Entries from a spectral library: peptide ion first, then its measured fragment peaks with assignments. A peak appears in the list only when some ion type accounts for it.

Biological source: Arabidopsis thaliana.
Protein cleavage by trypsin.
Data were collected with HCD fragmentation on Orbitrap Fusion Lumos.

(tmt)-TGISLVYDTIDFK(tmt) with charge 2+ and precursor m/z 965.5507
  136.076,"227" "Y immonium"
  230.170,"5629" "cleaved tag"
  303.223,"702" "a1"
  331.218,"1555" "b1"
  376.276,"3180" "y1"
  388.240,"2885" "b2"
  473.329,"2196" "a3"
  501.324,"3369" "b3"
  523.345,"9999" "y2"
  560.361,"470" "a4"
  570.346,"606" "b4-H2O"
  588.356,"4260" "b4"
  638.372,"2801" "y3"
  673.445,"1666" "a5"
  683.430,"1222" "b5-H2O"
  701.440,"5228" "b5"
  751.456,"1074" "y4"
  772.514,"778" "a6"
  800.509,"4819" "b6"
  852.503,"3809" "y5"
  935.575,"303" "a7"
  949.521,"242" "y6-H2O"
  956.545,"1526" "p-H2O++"
  963.571,"1521" "b7"
  967.530,"1874" "y6"
  1078.598,"4212" "b8"
  1130.593,"3719" "y7"
  1161.635,"388" "b9-H2O"
  1179.646,"1354" "b9"
  1229.661,"2093" "y8"
  1274.714,"413" "b10-H2O"
  1292.728,"586" "b10"
  1342.744,"771" "y9"
  1389.748,"292" "b11-H2O"
  1407.755,"3514" "b11"
  1411.769,"209" "y10-H2O"
  1429.776,"2160" "y10"
  1542.859,"319" "y11"
  1554.824,"348" "b12"
  1599.880,"735" "y12"
Conf.: near certain

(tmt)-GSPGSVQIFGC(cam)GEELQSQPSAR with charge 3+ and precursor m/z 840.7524
  120.081,"1106" "F immonium"
  133.043,"599" "C(cam) immonium"
  175.119,"975" "y1"
  214.155,"324" "int. QI-CO"
  218.059,"703" "int. GC(cam)"
  228.134,"657" "int. VQ"
  230.170,"1006" "cleaved tag"
  242.150,"312" "int. QI"
  246.156,"438" "y2"
  316.114,"570" "int. GEE"
  347.102,"554" "int. C(cam)GE"
  365.128,"308" "int. FGC(cam)"
  374.224,"1700" "b2"
  413.215,"995" "y4-NH3"
  430.241,"8232" "y4"
  476.146,"377" "int. C(cam)GEE"
  528.298,"759" "b4"
  541.273,"287" "y5-NH3"
  558.300,"1098" "y5"
  587.337,"354" "a5"
  597.320,"1706" "b5-H2O"
  615.331,"4824" "b5"
  645.332,"3347" "y6"
  686.405,"1242" "a6"
  696.391,"332" "b6-H2O"
  714.400,"3991" "b6"
  755.381,"314" "y7-H2O"
  756.366,"599" "y7-NH3"
  773.391,"2717" "y7"
  814.463,"659" "a7"
  842.458,"9999" "b7"
  886.473,"1750" "y8"
  927.548,"908" "a8"
  955.543,"4567" "b8"
  1015.519,"2243" "y9"
  1102.610,"2379" "b9"
  1144.561,"717" "y10"
  1159.632,"948" "b10"
  1183.566,"392" "y11-H2O"
  1201.583,"2270" "y11"
  1319.661,"648" "b11"
  1361.615,"1215" "y12"
  1418.633,"3591" "y13"
  1548.689,"378" "y14-NH3"
  1565.702,"1825" "y14"
  1678.782,"384" "y15"
Conf.: near certain

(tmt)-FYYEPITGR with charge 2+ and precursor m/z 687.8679
  120.081,"3681" "F immonium"
  136.076,"2154" "Y immonium"
  158.093,"984" "y1-NH3"
  175.119,"2510" "y1"
  230.171,"9999" "cleaved tag"
  316.162,"1177" "y3-NH3"
  349.245,"1804" "a1"
  377.240,"2730" "b1"
  526.299,"1174" "y5-NH3"
  540.303,"2286" "b2"
  543.326,"6332" "y5"
  672.368,"893" "y6"
  703.367,"2344" "b3"
  804.415,"1193" "a4"
  832.410,"7588" "b4"
  835.433,"1990" "y7"
  929.462,"932" "b5"
  998.495,"3540" "y8"
  1042.543,"1337" "b6"
Conf.: near certain